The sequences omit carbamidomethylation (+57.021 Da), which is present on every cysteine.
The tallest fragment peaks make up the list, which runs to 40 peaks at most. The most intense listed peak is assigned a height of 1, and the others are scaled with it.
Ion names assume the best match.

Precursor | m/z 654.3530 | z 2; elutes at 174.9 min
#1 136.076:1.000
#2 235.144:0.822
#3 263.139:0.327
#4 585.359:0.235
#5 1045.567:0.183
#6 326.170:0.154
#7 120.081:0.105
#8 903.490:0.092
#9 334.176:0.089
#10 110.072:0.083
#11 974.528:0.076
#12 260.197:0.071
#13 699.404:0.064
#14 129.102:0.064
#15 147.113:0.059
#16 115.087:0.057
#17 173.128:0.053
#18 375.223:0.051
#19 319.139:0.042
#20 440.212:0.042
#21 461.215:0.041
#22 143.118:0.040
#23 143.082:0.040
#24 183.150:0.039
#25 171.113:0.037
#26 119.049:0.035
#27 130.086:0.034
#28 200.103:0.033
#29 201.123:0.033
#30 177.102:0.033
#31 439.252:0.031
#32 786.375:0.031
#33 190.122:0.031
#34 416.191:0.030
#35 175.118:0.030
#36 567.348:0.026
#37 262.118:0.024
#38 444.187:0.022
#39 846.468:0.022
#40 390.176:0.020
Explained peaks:
m/z 115.087: internal AA-CO
m/z 120.081: immonium F
m/z 129.102: y1-H2O
m/z 130.086: y1-NH3
m/z 136.076: immonium Y
m/z 143.082: internal AA
m/z 143.118: internal VA-CO
m/z 147.113: y1
m/z 171.113: internal VA
m/z 200.103: internal AAG
m/z 235.144: a2
m/z 260.197: y2
m/z 262.118: internal FN
m/z 263.139: b2
m/z 319.139: internal GFN
m/z 326.170: internal PID
m/z 334.176: b3
m/z 375.223: y3
m/z 390.176: internal AGFN
m/z 416.191: internal GFNP
m/z 439.252: internal PIDL
m/z 440.212: internal NPID
m/z 567.348: y5-H2O
m/z 585.359: y5
m/z 699.404: y6
m/z 846.468: y7
m/z 903.490: y8
m/z 974.528: y9
m/z 1045.567: y10
Candidates, best first: {"YVAAGFNPIDLK": "99%"}
Elemental formula: C62H94N14O17
Monoisotopic mass: 1306.6921 Da
Precursor error: -0.5 ppm
Explained intensity: 90%
Bonds covered: 9 of 11
From protein: Chaperonin GroEL (groEL, Q7WNS4)
Species: Bordetella bronchiseptica
Order taken from the database: Y1-V2, P8-I9

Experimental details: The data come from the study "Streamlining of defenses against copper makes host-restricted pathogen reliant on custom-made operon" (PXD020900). The material is from Bordetella bronchiseptica. Sample details: material: cells; medium: Stainer-Scholte medium. Cleavage enzyme: trypsin. Measurements were performed with Q Exactive as the instrument.